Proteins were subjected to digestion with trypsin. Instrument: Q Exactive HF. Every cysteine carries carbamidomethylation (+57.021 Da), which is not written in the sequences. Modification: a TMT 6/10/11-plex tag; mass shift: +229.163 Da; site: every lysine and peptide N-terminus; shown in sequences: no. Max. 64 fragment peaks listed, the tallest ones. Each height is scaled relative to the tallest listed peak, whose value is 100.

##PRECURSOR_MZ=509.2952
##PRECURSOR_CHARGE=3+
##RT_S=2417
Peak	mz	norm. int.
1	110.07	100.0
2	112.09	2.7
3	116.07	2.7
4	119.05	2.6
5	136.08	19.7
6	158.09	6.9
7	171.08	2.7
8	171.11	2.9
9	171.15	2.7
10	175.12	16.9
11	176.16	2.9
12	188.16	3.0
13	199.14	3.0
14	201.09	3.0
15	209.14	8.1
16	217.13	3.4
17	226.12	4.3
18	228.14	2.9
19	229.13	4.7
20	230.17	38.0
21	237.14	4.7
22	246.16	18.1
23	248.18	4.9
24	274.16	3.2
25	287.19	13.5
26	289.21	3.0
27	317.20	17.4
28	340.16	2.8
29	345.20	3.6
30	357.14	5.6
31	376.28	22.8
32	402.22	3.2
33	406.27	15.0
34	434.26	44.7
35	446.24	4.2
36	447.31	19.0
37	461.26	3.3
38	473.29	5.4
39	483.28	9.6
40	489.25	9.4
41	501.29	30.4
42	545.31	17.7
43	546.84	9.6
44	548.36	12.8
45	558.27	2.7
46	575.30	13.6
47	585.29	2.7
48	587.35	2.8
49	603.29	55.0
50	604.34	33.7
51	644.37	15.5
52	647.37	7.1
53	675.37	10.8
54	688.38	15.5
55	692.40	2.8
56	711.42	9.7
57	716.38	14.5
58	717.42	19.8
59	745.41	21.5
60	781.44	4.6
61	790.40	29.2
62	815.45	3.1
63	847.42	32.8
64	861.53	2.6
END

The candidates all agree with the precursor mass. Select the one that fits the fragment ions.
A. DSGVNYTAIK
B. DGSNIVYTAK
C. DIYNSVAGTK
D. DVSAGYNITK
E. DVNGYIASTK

B.

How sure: almost certain
Peak identities:
376.28  y1 +K
447.31  y2 +A
548.36  y3 +T
711.42  y4 +Y
345.20  b1 +D
402.22  b2 +G
489.25  b3 +S
603.29  b4 +N
716.38  b5 +I
815.45  b6 +V
585.29  b4-18
317.20  a1
461.26  a3
575.30  a4
688.38  a5
136.08  immonium Y
230.17  cleaved tag